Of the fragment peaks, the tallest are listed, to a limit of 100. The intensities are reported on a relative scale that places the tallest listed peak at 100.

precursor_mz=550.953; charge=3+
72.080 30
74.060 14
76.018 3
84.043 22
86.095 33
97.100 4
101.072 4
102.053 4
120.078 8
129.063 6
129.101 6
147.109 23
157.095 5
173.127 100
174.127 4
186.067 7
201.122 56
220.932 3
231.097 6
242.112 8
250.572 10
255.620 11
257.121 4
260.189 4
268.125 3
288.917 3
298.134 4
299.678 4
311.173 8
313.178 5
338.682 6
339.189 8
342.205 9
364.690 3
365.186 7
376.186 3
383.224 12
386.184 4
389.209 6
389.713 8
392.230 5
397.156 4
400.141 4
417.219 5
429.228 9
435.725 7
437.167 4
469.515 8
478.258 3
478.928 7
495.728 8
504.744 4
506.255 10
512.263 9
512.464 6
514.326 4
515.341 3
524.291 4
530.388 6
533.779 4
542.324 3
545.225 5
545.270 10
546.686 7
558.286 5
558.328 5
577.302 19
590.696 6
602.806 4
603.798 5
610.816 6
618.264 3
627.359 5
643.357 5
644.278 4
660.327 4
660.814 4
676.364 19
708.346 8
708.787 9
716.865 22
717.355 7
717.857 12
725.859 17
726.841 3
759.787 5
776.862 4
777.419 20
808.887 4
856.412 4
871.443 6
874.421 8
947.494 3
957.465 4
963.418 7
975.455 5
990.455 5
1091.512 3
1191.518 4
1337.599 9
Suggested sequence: SLLDLTCQTVADMIK (99%)
Cleavages seen: 9 of 14 | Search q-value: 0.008 | Neutral mass: 1649.837 Da | Order taken from the database: S1-L2, L3-D4, C7-Q8, D12-I14
Fragment matches:
immonium V	72.080
y1++	74.060
immonium Q-NH3	84.043
immonium L/I	86.095
y1-H2O	129.101
y1	147.109
a2	173.127
b2	201.122
y6++	338.682
y7++	389.209
b4	429.228
y9-H2O++	495.728
y9++	504.744
y4	506.255
b5	542.324
prec-NH3+++	545.270
y5	577.302
y11-H2O++	602.806
b6	643.357
y12-H2O++	660.327
y12-NH3++	660.814
y6	676.364
y13-H2O++	716.865
y13-NH3++	717.355
y13-NH3++ isotope	717.857
y13++	725.859
y7	777.419
b8-H2O	856.412
b8	874.421
b9-H2O	957.465
b9	975.455
y9-H2O	990.455
y10-H2O	1091.512

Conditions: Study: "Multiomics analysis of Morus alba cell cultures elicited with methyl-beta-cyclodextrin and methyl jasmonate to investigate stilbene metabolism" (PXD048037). The sample under study is from Morus alba. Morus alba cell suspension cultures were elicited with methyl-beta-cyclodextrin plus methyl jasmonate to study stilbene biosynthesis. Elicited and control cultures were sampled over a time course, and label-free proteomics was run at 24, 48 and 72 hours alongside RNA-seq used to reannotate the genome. Conditions of this sample: material: suspension culture cells; extract: total protein, phenol extraction, tryptic digest. Digested with trypsin. Tandem mass spectra were obtained on 6550 iFunnel Q-TOF LC/MS by means of CID fragmentation.